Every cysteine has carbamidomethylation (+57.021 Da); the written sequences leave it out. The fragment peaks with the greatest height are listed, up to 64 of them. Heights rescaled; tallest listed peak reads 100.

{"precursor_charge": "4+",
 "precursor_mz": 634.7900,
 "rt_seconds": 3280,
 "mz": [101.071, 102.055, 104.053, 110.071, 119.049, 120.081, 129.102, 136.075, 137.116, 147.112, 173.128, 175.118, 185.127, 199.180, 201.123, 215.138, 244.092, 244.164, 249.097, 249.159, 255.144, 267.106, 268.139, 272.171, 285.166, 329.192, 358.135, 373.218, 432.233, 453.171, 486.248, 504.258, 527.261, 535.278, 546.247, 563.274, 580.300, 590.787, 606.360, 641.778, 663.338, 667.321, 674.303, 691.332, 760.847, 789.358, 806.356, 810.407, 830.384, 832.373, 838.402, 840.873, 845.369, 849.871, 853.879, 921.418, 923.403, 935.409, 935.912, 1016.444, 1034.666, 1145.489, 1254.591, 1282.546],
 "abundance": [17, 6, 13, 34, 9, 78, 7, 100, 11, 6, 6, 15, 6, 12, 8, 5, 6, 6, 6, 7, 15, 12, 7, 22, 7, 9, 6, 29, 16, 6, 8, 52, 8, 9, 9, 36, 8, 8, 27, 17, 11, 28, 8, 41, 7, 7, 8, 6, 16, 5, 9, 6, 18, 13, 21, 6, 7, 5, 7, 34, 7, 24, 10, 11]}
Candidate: QRFMQFSSLEHEGEYYMTPR 99%
Modifications: none | Formula: C112H162N30O34S2 | Theoretical neutral mass: 2535.1311 Da | Explained intensity: 84% | Backbone bonds with an ion: 16 of 19 | Organism: Homo sapiens | Neutral mass: 2535.131 Da
Annotation: {"a1": 101.071, "E immonium": 102.055, "M immonium": 104.053, "H immonium": 110.071, "F immonium": 120.081, "Y immonium": 136.075, "int(SL-CO)": 173.128, "y1": 175.118, "int(SL)": 201.123, "int(EH-H2O)": 249.097, "y2-NH3": 255.144, "int(EH)": 267.106, "b2-NH3": 268.139, "y2": 272.171, "b2": 285.166, "y3": 373.218, "b3": 432.233, "int(EHEG)": 453.171, "y4-H2O": 486.248, "y4": 504.258, "a4": 535.278, "b4-NH3": 546.247, "b4": 563.274, "y10++": 641.778, "a5": 663.338, "y5": 667.321, "b5-NH3": 674.303, "b5": 691.332, "b12++": 760.847, "b13++": 789.358, "y13++": 806.356, "a6": 810.407, "y6": 830.384, "b6": 838.402, "y14-H2O++": 840.873, "b14-NH3++": 845.369, "y14++": 849.871, "b14++": 853.879, "y15++": 923.403, "b15++": 935.409, "b15++ isotope": 935.912, "y8": 1016.444, "y9": 1145.489, "b10": 1254.591, "y10": 1282.546}

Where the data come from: The sample under study is from Homo sapiens. Protease for the digest: trypsin. The method of fragmentation was HCD.